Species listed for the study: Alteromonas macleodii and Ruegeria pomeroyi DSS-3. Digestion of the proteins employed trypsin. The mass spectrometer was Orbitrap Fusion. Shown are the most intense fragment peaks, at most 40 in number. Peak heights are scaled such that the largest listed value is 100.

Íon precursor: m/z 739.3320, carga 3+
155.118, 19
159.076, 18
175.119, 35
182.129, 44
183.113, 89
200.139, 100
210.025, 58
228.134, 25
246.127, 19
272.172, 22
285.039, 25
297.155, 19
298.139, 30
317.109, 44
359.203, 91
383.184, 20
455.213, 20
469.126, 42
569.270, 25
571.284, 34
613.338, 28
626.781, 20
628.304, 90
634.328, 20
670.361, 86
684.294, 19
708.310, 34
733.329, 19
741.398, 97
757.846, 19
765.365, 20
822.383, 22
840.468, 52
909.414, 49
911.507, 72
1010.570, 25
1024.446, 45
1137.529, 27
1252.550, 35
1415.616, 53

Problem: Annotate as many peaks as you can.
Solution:
  159.076 SA internal
  175.119 y1
  200.139 a2
  228.134 b2
  272.172 y2
  297.155 b3-H2O
  298.139 b3-NH3
  317.109 SND internal
  359.203 y3
  383.184 y7++
  455.213 y9++
  569.270 y11++
  571.284 y5
  626.781 y12++
  628.304 y6
  684.294 b7-H2O
  708.310 y13++
  733.329 prec-H2O+++
  757.846 y14++
  765.365 y7
  822.383 y8
  909.414 y9
  1024.446 y10
  1137.529 y11
  1252.550 y12
  1415.616 y13

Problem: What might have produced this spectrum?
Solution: QVSASNDVYDLDSGHGPDSPR
Confidence: high, 99%